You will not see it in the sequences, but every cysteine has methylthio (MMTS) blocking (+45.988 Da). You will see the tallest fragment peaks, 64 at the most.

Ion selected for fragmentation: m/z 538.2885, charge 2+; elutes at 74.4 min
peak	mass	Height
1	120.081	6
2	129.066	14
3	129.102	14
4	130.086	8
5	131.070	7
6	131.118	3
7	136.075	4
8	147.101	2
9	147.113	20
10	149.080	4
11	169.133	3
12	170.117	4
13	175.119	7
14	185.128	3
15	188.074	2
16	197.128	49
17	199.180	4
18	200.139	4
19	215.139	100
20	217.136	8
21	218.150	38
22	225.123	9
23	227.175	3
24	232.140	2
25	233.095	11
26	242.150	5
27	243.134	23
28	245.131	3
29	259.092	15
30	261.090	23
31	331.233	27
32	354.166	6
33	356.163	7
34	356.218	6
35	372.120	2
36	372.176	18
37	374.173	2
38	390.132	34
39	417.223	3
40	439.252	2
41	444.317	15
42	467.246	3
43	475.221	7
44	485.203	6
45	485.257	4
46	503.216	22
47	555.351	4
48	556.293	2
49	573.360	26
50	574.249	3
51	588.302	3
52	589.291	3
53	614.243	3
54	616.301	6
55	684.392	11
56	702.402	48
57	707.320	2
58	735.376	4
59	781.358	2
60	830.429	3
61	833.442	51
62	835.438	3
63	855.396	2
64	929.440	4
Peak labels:
215.139 a2
833.442 y7
702.402 y6
218.150 y2
390.132 internal MEE
331.233 y3
573.360 y5
243.134 b2
261.090 internal ME
503.216 b4
147.113 y1
372.176 internal EEI
444.317 y4
259.092 internal EE
129.102 y1-18
684.392 y6-18
233.095 internal ME-28
225.123 b2-18
130.086 y1-17
217.136 internal IM-28
356.163 b3-18
475.221 a4
354.166 internal EEI-18
485.203 b4-18
356.218 internal EII
200.139 y2-18
485.257 internal EEII
555.351 y5-18
199.180 internal II-28
417.223 y7^2
614.243 b5-18
245.131 internal IM
185.128 internal IA
227.175 internal II
374.173 b3
372.120 internal MEE-18
Ranking: {"EIMEEIIAK": 0.99}
Modified residues: none
Chemical formula: C47H82N10O16S
Theoretical neutral mass: 1074.5631 Da
Precursor error: -0.6 ppm
Bond coverage: 7 of 8
Measured neutral mass: 1074.562 Da
Residues the ladder does not order: E1-I2

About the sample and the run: Sample origin: Marchantia polymorpha. Digestion was done with trypsin. Run on Orbitrap Exploris 480, fragmented with HCD.